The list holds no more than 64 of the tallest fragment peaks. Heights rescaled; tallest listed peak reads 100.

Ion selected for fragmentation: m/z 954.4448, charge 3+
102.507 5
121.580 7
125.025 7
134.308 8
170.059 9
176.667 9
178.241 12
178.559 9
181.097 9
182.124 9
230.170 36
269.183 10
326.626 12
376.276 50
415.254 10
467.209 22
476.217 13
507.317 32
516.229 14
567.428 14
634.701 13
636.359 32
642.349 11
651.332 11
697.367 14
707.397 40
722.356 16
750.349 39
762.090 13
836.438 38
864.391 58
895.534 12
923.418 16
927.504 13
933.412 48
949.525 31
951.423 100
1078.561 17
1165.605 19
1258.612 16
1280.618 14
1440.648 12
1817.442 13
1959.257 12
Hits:
1. [TMT6plex]-C[Carbamidomethyl]C[Carbamidomethyl]SINSPPLYC[Carbamidomethyl]DSEIEAEMK[TMT6plex] - 0.99
Chemical formula: C114[13C]8H195N27[15N]2O41S4 | Theoretical neutral mass: 2860.3157 Da | Cleavages seen: 14 of 19 | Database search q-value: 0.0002 | Taxon: Felis catus
Assigned peaks: 230.17 -> cleaved tag | 376.28 -> y1 | 507.32 -> y2 | 636.36 -> y3 | 707.40 -> y4 | 722.36 -> a4 | 750.35 -> b4 | 836.44 -> y5 | 864.39 -> b5 | 933.41 -> b6-H2O | 949.53 -> y6 | 951.42 -> b6 | 1078.56 -> y7 | 1165.61 -> y8 | 1258.61 -> b9 | 1280.62 -> y9 | 1440.65 -> y10

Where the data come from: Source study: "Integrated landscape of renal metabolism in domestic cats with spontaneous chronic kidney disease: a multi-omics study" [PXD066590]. The sample originates from Felis catus. Sample conditions: material: kidney medulla. Proteins were digested with trypsin. Spectra from Orbitrap Fusion Lumos.